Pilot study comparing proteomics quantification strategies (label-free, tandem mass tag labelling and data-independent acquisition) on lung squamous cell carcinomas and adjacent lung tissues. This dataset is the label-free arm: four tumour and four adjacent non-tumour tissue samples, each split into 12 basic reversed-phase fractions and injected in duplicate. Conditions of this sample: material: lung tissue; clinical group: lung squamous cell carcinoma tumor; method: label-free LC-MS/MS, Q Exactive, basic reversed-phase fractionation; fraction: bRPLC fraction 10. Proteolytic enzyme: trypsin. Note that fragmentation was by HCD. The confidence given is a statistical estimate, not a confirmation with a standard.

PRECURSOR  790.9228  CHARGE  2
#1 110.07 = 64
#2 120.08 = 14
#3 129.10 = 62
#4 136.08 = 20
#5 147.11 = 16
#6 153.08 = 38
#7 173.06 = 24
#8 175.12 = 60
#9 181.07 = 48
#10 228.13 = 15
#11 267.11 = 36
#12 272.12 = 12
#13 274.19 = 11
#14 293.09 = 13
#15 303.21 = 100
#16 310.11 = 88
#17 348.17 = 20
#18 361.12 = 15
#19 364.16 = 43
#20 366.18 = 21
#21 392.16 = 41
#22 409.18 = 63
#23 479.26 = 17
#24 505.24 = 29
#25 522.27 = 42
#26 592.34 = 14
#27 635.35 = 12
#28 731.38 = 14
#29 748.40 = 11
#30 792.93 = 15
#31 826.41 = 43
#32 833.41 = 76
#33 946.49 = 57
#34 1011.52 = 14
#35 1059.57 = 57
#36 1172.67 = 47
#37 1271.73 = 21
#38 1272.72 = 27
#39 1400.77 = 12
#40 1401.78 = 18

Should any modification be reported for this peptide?
Yes, record carbamylation on the N-terminus.

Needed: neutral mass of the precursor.
Using (m/z − 1.00728) × 2, the mass is 1579.831 Da.

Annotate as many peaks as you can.
y1 175.12; y2 303.21; y7 833.41; y8 946.49; y9 1059.57; y10 1172.67; y11 1271.73; y12 1400.77; b1 181.07; b2 310.11; b3 409.18; b4 522.27; b5 635.35; a1 153.08; immonium H 110.07; y12 isotope 1401.78

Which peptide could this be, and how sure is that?
  [Carbamyl]-HEVLLISAEQDKR: firm, 99%

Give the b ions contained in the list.
b1, b2, b3, b4 and b5.

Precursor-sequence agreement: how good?
Calculated m/z: 790.9232; error: -0.5 ppm.

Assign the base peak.
The signal at m/z 303.21 corresponds to y2, namely the last 2 residues (KR), charge 1+.

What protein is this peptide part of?
Vigilin (HDLBP, Q00341), residues 210 to 222.